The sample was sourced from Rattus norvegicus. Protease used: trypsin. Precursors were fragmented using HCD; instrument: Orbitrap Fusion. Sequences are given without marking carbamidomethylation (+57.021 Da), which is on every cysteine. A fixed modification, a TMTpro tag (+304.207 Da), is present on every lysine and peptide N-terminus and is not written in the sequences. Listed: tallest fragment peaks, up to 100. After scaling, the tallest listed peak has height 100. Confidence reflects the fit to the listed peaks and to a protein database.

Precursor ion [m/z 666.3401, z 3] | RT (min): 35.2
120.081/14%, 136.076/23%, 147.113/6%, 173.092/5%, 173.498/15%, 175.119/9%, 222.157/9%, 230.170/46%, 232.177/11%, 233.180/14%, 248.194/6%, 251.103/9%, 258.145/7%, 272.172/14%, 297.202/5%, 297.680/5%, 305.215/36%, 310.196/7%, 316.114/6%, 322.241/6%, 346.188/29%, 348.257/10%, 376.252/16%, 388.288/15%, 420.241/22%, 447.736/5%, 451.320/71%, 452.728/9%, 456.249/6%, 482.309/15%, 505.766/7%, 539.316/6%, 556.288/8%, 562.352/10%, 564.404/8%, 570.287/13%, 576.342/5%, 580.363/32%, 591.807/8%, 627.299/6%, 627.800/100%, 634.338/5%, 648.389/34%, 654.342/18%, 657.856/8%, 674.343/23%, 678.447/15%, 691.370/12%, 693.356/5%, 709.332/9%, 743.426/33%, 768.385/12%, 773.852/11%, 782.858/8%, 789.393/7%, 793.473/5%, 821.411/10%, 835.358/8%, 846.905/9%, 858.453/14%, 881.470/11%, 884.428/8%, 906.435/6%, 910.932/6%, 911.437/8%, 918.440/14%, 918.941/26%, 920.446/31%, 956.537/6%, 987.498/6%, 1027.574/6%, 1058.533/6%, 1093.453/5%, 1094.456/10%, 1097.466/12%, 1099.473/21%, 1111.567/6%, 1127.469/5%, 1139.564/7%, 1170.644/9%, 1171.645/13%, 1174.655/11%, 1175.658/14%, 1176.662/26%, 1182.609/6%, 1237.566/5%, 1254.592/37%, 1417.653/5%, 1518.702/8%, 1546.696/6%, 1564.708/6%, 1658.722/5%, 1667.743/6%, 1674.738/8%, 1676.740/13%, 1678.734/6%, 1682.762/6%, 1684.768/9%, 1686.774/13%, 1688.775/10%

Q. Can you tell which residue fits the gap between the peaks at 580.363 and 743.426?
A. The step is 163.063; tyrosine (Y) has residue mass 163.063 and matches it.

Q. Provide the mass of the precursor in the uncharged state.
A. 1995.998 Da, the result of (m/z minus 1.00728) times 3.

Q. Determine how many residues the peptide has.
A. 11 amino acid residues.

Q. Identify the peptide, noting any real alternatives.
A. DRDFTAEDYEK 99%

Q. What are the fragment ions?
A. b8++ 627.800 | y1+ 451.320 | b8+ 1254.592 | intact tag 305.215 | y3+ 743.426 | y2+ 580.363 | b3++ 346.188 | imm Y 136.076 | b3-NH3+ 674.343 | b1+ 420.241 | imm F 120.081 | y4+ 858.453 | b7++ 570.287 | b3+ 691.370 | b10++ 773.852 | b4-NH3+ 821.411 | y2-H2O+ 562.352 | b9++ 709.332 | a10+ 1518.702 | b6++ 505.766 | y10++ 789.393 | b7+ 1139.564 | b10+ 1546.696 | y6+ 1058.533 | a7+ 1111.567 | int. AED 316.114 | y5+ 987.498 | b9+ 1417.653 | b2+ 576.342 | b8-NH3+ 1237.566

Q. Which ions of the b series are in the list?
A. b1, b2, b3, b6, b7, b8, b9 and b10.

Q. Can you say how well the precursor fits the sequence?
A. Error -2.5 ppm vs. calculated m/z 666.3418.

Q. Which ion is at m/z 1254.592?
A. That peak, m/z 1254.592, is b8+: the first 8 residues (DRDFTAED), charge 1+.